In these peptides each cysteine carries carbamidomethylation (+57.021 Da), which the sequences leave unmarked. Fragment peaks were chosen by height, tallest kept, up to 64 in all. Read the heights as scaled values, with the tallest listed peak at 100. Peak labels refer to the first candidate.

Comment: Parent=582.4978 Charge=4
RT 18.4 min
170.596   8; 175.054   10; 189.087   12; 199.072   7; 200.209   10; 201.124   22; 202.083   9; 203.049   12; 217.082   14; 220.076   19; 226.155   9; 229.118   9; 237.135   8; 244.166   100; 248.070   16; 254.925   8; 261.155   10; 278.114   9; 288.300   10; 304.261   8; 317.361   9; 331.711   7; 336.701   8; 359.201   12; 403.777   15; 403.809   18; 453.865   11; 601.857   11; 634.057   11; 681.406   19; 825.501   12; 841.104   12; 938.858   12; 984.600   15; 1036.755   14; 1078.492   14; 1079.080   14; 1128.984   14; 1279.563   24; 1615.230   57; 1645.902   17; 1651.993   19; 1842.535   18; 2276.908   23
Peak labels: 220.08 [a2], 226.16 [y2-H2O], 244.17 [y2], 248.07 [b2], 1078.49 [y9], 1279.56 [y11]
Assignment: CSESNYAVHSNSCSNKEEPK
Conf.: 60%
Measured neutral mass: 2325.962 Da

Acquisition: This sample is of Schistosoma mansoni origin. The sample: material: esophageal fragment; time: adult, 45 days after mouse infection. Proteolytic enzyme: trypsin.